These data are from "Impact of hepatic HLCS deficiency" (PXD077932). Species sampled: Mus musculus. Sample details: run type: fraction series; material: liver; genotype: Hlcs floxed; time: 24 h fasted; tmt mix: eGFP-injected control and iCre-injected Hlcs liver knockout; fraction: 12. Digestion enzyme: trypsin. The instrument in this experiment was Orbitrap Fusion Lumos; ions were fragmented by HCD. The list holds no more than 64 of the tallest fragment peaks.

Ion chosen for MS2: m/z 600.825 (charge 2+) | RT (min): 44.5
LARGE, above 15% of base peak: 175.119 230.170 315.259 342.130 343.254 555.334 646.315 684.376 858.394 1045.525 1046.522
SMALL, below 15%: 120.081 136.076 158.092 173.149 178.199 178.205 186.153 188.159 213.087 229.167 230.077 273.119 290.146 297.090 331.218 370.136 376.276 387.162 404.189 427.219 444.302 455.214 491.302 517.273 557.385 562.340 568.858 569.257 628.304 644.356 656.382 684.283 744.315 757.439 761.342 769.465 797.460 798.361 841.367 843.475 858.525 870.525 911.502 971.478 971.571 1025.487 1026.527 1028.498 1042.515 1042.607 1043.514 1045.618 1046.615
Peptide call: [+229.1629]-IPDEINDR (prob. 0.99)
Modified residues: a TMT 6/10/11-plex tag on the N-terminus | Molecular formula: C48[13C]4H86N13[15N]O18 | Theoretical neutral mass: 1199.6349 Da | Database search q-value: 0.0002 | Protein match: Programmed cell death protein 10 (Pdcd10, Q8VE70)
Peak annotations:
cleaved tag 230.170
y7 858.394
y5 646.315
a1 315.259
y1 175.119
b1 343.254
b4 684.376
b3 555.334
int(PDE) 342.130
y4 517.273
y7-NH3 841.367
y3-NH3 387.162
int(PDEI) 455.214
y6 761.342
b7 1026.527
int(PDEIND) 684.283
int(PD) 213.087
b5 797.460
y2-NH3 273.119
a4 656.382
y1-NH3 158.092
y5-H2O 628.304
y3 404.189
int(PDEIN) 569.257
int(ND) 230.077
b6 911.502
y6-NH3 744.315
a5 769.465
y2 290.146